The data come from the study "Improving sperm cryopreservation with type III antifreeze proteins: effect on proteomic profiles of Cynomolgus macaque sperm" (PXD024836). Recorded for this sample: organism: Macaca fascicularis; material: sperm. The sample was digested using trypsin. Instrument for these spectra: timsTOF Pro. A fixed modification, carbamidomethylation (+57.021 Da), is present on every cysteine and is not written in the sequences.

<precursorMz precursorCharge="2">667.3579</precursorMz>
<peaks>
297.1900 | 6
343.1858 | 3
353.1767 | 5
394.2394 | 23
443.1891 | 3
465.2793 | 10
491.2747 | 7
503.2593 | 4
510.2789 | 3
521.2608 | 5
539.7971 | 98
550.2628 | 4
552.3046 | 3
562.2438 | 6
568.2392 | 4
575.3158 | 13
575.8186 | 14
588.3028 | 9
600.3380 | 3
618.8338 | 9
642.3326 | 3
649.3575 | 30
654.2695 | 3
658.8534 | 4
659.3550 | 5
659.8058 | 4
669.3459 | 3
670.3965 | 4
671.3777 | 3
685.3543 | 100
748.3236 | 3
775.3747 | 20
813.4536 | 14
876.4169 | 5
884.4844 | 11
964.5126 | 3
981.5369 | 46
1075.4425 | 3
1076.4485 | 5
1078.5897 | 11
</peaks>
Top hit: PSAPPAKPPSTQR [99%]
Modifications: none
Elemental formula: C58H96N18O18
Calculated monoisotopic mass: 1332.7150 Da
Precursor error: -10.3 ppm
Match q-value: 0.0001
Cleavage: one end was not made by the enzyme
Residues whose order the peaks leave open: P9-R13
Marked peaks: internal PAK = 297.1900, y6^2 = 343.1858, b4 = 353.1767, internal PPAK = 394.2394, y9^2 = 491.2747, b6-H2O = 503.2593, b6 = 521.2608, y10^2 = 539.7971, y11^2 = 575.3158, y11^2 iso1 = 575.8186, y5 = 588.3028, y12^2 = 618.8338, b7 = 649.3575, y6 = 685.3543, y7 = 813.4536, y8 = 884.4844, y9-NH3 = 964.5126, y9 = 981.5369, y10 = 1078.5897